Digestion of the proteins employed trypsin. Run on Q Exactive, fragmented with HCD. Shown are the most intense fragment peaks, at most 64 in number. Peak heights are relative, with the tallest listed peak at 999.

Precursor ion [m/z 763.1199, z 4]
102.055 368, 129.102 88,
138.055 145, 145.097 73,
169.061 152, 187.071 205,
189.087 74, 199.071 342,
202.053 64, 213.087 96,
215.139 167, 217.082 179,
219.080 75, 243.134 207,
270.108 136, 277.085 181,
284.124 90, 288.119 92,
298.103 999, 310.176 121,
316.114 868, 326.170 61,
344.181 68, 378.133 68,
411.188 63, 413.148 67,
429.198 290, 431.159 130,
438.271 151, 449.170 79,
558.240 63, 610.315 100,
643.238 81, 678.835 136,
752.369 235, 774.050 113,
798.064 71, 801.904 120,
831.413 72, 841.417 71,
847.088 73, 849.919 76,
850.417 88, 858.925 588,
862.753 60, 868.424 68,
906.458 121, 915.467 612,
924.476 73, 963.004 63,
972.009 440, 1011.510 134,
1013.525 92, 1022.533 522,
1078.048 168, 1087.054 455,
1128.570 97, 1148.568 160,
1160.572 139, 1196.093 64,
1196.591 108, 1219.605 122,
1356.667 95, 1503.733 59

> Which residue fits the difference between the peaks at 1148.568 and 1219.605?
Delta = 71.037; match: alanine (A) (residue mass 71.037).

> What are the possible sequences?
- [+42.0106]-GSELETAM[+15.9949]ETLINVFHAHSGKEGDKYK (99%)

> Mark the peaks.
310.176: y2 +YK, 438.271: y3 +K, 610.315: y5 +GD, 924.476: y8 +GKE, 1011.510: y9 +S, 1148.568: y10 +H, 1219.605: y11 +A, 1356.667: y12 +H, 678.835: y12²⁺, 1503.733: y13 +F, 752.369: y13²⁺, 801.904: y14²⁺ +V, 858.925: y15²⁺ +N, 915.467: y16²⁺ +I, 972.009: y17²⁺ +L, 1022.533: y18²⁺ +T, 1087.054: y19²⁺ +E, 1160.572: y20²⁺ +M[+15.9949], 774.050: y20³⁺, 1196.093: y21²⁺ +A, 831.413: y22³⁺ +T, 187.071: b2 +[+42.0106]-GS, 316.114: b3 +E, 429.198: b4 +L, 558.240: b5 +E, 129.102: y1-H2O, 906.458: y8-H2O, 849.919: y15-H2O²⁺, 963.004: y17-H2O²⁺, 1013.525: y18-H2O²⁺, 1078.048: y19-H2O²⁺, 1128.570: y20-CH4SO²⁺, 169.061: b2-H2O, 298.103: b3-H2O, 411.188: b4-H2O, 288.119: a3, 189.087: int SE-CO, 199.071: int SE-H2O, 215.139: int TL, 217.082: int SE, 219.080: int AM[+15.9949], 243.134: int EL, 277.085: int M[+15.9949]E, 326.170: int LET-H2O, 344.181: int LET, 378.133: int M[+15.9949]ET, 449.170: int ETAM[+15.9949], 102.055: imm(E), 850.417: y15-H2O²⁺ M+1, 1196.591: y21²⁺ M+1

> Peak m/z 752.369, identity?
The peak at m/z 752.369 is assigned to y13²⁺, which represents the last 13 residues (FHAHSGKEGDKYK), charge 2+.

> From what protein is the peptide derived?
Protein S100-A1 (S100A1, P23297), residues 2 to 28.

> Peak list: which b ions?
b2, b3, b4 and b5.

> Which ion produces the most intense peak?
The signal at m/z 298.103 is annotated b3-H2O: the first 3 residues (GSE), charge 1+ after loss of water.